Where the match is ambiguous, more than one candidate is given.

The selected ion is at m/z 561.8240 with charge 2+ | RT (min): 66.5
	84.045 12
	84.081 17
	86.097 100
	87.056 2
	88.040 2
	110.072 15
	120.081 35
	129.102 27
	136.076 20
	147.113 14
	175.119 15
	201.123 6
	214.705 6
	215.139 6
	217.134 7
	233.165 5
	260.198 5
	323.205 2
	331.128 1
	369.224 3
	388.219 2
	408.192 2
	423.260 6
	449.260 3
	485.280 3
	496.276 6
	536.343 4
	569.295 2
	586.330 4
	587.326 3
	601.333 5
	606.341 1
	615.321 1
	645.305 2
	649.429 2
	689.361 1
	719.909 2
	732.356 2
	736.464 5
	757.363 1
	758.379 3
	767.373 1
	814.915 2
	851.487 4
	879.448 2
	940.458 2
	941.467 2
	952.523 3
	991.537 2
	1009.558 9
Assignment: LGTDSILYLK
Probability: 99%
Modifications: none
Elemental formula: C52H87N11O16
Monoisotopic mass: 1121.6332 Da
Intensity explained: 60%
Cleavages seen: 8 of 9
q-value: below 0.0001
Organism: Mus musculus
Measured neutral mass: 1121.633 Da
Residues the ladder does not order: G2-T3
Explained peaks: 84.08 imm. K-NH3, 86.10 imm. L/I, 88.04 imm. D, 129.10 y(1)-H2O, 136.08 imm. Y, 147.11 y(1), 201.12 internal-SI, 260.20 y(2), 423.26 y(3), 496.28 y(9)-H2O++, 536.34 y(4), 569.30 b(6)-H2O, 649.43 y(5), 736.46 y(6), 851.49 y(7), 991.54 y(9)-H2O, 1009.56 y(9)

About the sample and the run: Species: Mus musculus. The sample was digested using trypsin. Setup: Q Exactive HF-X, HCD.